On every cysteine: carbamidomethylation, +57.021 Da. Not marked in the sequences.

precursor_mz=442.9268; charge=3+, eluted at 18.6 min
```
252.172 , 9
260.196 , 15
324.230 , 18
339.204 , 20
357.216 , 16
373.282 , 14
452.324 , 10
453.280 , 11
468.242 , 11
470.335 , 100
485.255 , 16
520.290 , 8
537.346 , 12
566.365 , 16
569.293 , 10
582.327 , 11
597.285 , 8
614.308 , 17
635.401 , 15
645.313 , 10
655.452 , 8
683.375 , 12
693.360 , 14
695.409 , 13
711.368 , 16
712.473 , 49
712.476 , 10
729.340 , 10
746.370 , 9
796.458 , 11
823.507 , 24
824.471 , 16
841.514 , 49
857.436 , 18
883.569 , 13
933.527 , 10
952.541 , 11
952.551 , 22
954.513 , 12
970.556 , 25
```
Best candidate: DKLEEGGKPLLK
Posterior probability: 99%
Competing matches: none close
PTMs: none; Chemical formula: C59H103N15O19; Theoretical neutral mass: 1325.7555 Da; Order taken from the database: D1-L3, L11-K12
What each peak is:
260.196  y2+
373.282  y3+
470.335  y4+
655.452  y6+
712.473  y7+
841.514  y8+
970.556  y9+
357.216  b3+
729.340  b7+
857.436  b8+
452.324  y4-H2O+
823.507  y8-H2O+
952.551  y9-H2O+
339.204  b3-H2O+
468.242  b4-H2O+
597.285  b5-H2O+
582.327  b11-NH3++
324.230  internal-PLL

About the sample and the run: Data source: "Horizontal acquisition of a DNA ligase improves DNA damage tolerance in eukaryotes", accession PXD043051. Sample: Adineta vaga. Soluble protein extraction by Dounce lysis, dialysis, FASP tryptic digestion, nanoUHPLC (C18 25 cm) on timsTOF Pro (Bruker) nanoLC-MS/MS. Experimental condition: material: whole animal soluble protein extract. Protein cleavage by trypsin. Run on timsTOF Pro.